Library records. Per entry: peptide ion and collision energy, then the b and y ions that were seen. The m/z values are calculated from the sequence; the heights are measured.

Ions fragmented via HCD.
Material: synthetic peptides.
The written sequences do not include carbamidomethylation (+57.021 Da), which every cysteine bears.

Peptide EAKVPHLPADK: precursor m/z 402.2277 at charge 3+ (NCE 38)
* [430.230, 100] [y_4]
* [262.140, 75] [y_2]
* [147.113, 47] [y_1]
* [333.177, 43] [y_3]
* [543.314, 13] [y_5]
* [428.250, 12] [b_4]
* [215.618, 10] [y_4^2]
* [389.216, 10] [y_7^2]
* [525.303, 8] [b_5]
* [340.690, 7] [y_6^2]
* [662.362, 3] [b_6]
* [329.182, 3] [b_3]
* [331.685, 2] [b_6^2]

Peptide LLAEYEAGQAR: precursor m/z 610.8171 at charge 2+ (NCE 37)
* [994.459, 100] [y_9]
* [794.379, 64] [y_7]
* [227.175, 55] [b_2]
* [502.273, 53] [y_5]
* [631.316, 38] [y_6]
* [923.422, 38] [y_8]
* [431.236, 21] [y_4]
* [175.119, 17] [y_1]
* [298.213, 13] [b_3]
* [1107.543, 10] [y_10]
* [246.156, 6] [y_2]
* [374.215, 3] [y_3]
* [427.255, 2] [b_4]

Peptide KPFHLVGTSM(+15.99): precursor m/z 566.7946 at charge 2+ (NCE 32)
* [166.053, 100] [y_1]
* [253.085, 80] [y_2]
* [722.435, 36] [b_6]
* [880.504, 24] [b_8]
* [623.366, 23] [b_5]
* [967.536, 16] [b_9]
* [779.456, 14] [b_7]
* [510.223, 10] [y_5]
* [226.155, 10] [b_2]
* [411.154, 10] [y_4]
* [373.223, 9] [b_3]
* [354.133, 9] [y_3]
* [1004.487, 8] [y_9]
* [440.756, 6] [b_8^2]
* [760.366, 6] [y_7]
* [484.272, 5] [b_9^2]
* [390.232, 4] [b_7^2]
* [361.721, 3] [b_6^2]
* [907.434, 3] [y_8]
* [312.187, 2] [b_5^2]
* [502.747, 1] [y_9^2]

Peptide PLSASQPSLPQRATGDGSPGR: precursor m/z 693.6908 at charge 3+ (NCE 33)
* [748.384, 100] [y_15^2]
* [934.964, 91] [y_19^2]
* [473.247, 40] [y_5]
* [855.930, 34] [y_17^2]
* [211.144, 28] [b_2]
* [991.506, 23] [y_20^2]
* [891.448, 21] [y_18^2]
* [298.176, 20] [b_3]
* [599.800, 15] [y_12^2]
* [812.414, 14] [y_16^2]
* [803.913, 8] [b_16^2]
* [369.213, 7] [b_4]
* [175.119, 6] [y_1]
* [699.858, 5] [y_14^2]
* [584.304, 4] [b_6]
* [456.245, 4] [b_5]
* [329.193, 4] [y_3]
* [656.342, 4] [y_13^2]
* [817.380, 3] [y_9]
* [645.295, 2] [y_7]
* [746.343, 2] [y_8]
* [1398.708, 1] [y_14]
* [416.225, 1] [y_4]

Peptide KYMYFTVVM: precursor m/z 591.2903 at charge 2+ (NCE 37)
* [150.058, 100] [y_1]
* [249.127, 56] [y_2]
* [834.385, 34] [b_6]
* [933.454, 30] [b_7]
* [586.269, 25] [b_4]
* [733.338, 21] [b_5]
* [423.206, 13] [b_3]
* [292.166, 6] [b_2]

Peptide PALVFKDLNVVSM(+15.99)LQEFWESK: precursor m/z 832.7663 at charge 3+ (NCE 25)
* [1300.588, 100] [y_10]
* [953.436, 63] [y_7]
* [598.856, 52] [b_11^2]
* [1097.635, 47] [b_10]
* [1066.520, 46] [y_8]
* [650.798, 44] [y_10^2]
* [234.145, 43] [y_2]
* [363.187, 41] [y_3]
* [825.378, 41] [y_6]
* [282.181, 39] [b_3]
* [1196.704, 39] [b_11]
* [169.097, 37] [b_2]
* [900.982, 36] [b_16^2]
* [696.335, 32] [y_5]
* [1399.656, 26] [y_11]
* [381.250, 26] [b_4]
* [528.318, 25] [b_5]
* [715.889, 22] [b_13^2]
* [772.431, 22] [b_14^2]
* [998.567, 21] [b_9]
* [499.787, 19] [b_9^2]
* [1058.525, 19] [y_17^2]
* [1213.556, 18] [y_9]
* [836.461, 17] [b_15^2]
* [1108.059, 15] [y_18^2]
* [147.113, 15] [y_1]
* [642.372, 14] [b_12^2]
* [700.332, 13] [y_11^2]
* [884.524, 13] [b_8]
* [607.282, 11] [y_9^2]
* [974.516, 9] [b_17^2]

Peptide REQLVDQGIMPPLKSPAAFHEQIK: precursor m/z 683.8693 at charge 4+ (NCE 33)
* [781.938, 100] [y_14^2]
* [926.469, 54] [b_8]
* [521.628, 37] [y_14^3]
* [1039.553, 24] [b_9]
* [733.412, 24] [y_13^2]
* [463.738, 22] [b_8^2]
* [1040.552, 21] [y_9]
* [741.389, 20] [b_6]
* [527.294, 19] [b_4]
* [626.362, 19] [b_5]
* [847.458, 16] [y_15^2]
* [1170.594, 12] [b_10]
* [414.210, 10] [b_3]
* [654.357, 10] [y_5]
* [1127.584, 10] [y_10]
* [869.448, 7] [b_7]
* [628.343, 6] [y_11^2]
* [517.298, 6] [y_4]
* [147.113, 6] [y_1]
* [932.511, 5] [y_17^2]
* [489.277, 5] [y_13^3]
* [801.425, 4] [y_6]
* [520.780, 4] [y_9^2]
* [327.682, 4] [y_5^2]
* [260.197, 4] [y_2]
* [435.227, 3] [b_7^2]
* [872.462, 3] [y_7]
* [313.685, 3] [b_5^2]
* [564.296, 3] [y_10^2]
* [565.308, 3] [y_15^3]
* [1255.679, 3] [y_11]
* [401.216, 3] [y_6^2]
* [520.280, 3] [b_9^2]
* [388.255, 3] [y_3]
* [1465.816, 2] [y_13]
* [1054.054, 2] [y_19^2]
* [436.735, 2] [y_7^2]
* [622.010, 2] [y_17^3]
* [739.393, 1] [b_20^3]
* [739.395, 1] [b_13^2]
* [1368.763, 1] [y_12]
* [803.443, 1] [b_14^2]
* [371.198, 1] [b_6^2]
* [585.800, 1] [b_10^2]

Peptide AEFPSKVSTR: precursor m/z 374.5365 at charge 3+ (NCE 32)
* [677.394, 100] [y_6]
* [387.727, 99] [y_7^2]
* [462.267, 73] [y_4]
* [363.199, 44] [y_3]
* [590.362, 42] [y_5]
* [201.087, 40] [b_2]
* [774.447, 32] [y_7]
* [339.201, 16] [y_6^2]
* [461.261, 16] [y_8^2]
* [175.119, 15] [y_1]
* [295.685, 10] [y_5^2]
* [276.167, 5] [y_2]
* [348.155, 1] [b_3]

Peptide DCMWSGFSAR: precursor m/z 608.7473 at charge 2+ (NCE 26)
* [810.389, 100] [y_7]
* [624.310, 100] [y_6]
* [941.430, 89] [y_8]
* [276.065, 83] [b_2]
* [537.278, 39] [y_5]
* [407.105, 33] [b_3]
* [333.188, 10] [y_3]
* [175.119, 10] [y_1]
* [593.185, 9] [b_4]
* [480.257, 8] [y_4]
* [680.217, 3] [b_5]
* [551.234, 3] [y_9^2]